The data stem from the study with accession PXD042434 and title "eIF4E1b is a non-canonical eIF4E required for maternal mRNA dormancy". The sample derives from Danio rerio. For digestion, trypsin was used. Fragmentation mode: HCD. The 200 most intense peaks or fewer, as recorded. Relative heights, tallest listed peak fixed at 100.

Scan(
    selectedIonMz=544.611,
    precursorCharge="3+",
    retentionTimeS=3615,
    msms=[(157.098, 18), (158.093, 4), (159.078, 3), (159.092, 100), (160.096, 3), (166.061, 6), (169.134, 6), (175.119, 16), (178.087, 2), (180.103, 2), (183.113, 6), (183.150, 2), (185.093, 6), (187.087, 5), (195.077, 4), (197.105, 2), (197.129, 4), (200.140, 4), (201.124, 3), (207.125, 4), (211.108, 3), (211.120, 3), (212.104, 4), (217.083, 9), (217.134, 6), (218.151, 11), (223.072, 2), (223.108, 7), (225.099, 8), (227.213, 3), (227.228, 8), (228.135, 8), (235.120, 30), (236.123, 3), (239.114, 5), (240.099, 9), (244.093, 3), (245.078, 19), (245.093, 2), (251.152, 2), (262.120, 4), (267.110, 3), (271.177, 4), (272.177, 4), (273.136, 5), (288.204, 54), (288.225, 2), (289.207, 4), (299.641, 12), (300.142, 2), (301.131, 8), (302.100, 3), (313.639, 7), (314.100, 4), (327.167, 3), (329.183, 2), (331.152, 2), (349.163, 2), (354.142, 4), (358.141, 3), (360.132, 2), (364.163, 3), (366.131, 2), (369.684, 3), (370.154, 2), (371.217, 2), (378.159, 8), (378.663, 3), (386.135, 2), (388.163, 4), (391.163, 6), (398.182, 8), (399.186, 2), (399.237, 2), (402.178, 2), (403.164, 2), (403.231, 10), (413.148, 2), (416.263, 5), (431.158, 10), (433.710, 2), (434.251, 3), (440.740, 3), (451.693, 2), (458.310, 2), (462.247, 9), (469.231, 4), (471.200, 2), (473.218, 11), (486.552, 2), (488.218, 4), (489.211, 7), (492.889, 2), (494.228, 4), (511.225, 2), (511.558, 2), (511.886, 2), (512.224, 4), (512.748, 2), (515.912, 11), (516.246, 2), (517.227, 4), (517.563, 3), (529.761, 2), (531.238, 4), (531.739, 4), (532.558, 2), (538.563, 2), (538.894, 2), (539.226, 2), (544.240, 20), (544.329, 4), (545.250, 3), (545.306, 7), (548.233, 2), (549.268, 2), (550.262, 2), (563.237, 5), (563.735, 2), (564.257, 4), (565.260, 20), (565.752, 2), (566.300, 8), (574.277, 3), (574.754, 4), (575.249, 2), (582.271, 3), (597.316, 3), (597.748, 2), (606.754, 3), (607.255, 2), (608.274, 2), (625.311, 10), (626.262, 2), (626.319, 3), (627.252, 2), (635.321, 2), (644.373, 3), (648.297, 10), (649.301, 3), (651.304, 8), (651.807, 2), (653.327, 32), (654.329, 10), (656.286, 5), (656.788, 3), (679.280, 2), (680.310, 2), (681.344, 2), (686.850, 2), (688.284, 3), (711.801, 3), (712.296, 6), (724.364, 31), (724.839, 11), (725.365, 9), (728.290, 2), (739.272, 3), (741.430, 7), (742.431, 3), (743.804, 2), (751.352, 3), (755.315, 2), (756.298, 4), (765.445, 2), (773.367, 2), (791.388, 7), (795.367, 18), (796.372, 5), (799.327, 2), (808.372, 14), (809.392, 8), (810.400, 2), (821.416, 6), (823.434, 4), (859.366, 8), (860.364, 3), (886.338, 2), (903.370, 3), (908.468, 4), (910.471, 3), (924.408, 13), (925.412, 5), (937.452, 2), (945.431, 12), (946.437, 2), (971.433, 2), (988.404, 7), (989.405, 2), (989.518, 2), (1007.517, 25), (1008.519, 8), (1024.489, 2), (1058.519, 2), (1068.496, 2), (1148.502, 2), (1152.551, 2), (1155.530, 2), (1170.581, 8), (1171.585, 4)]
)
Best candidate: INPHYPSVASYDLR
Confidence in the match: confident, 99%
Close rivals: nothing close
Modified residues: none
Explained intensity: 28%
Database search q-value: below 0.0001
Protein's organism: Danio rerio
Peak labels:
158.093: y1-NH3
175.119: y1
200.140: a2
211.108: b2-NH3
228.135: b2
271.177: y2-NH3
288.204: y2
289.207: y2 M+1
327.167: y5^2+
349.163: int(NPH)
366.131: int(SYD)
398.182: int(PHY)
399.186: int(PHY) M+1
403.231: y3
434.251: a4
462.247: b4
512.224: int(NPHY)
549.268: y4-NH3
566.300: y4
582.271: int(PHYPS)
597.316: a5
625.311: b5
626.319: b5 M+1
635.321: y5-H2O
653.327: y5
654.329: y5 M+1
724.364: y6
725.365: y6 M+1
791.388: b7-H2O
809.392: b7
810.400: b7 M+1
823.434: y7
908.468: b8
910.471: y8
1007.517: y9
1008.519: y9 M+1
1170.581: y10
1171.585: y10 M+1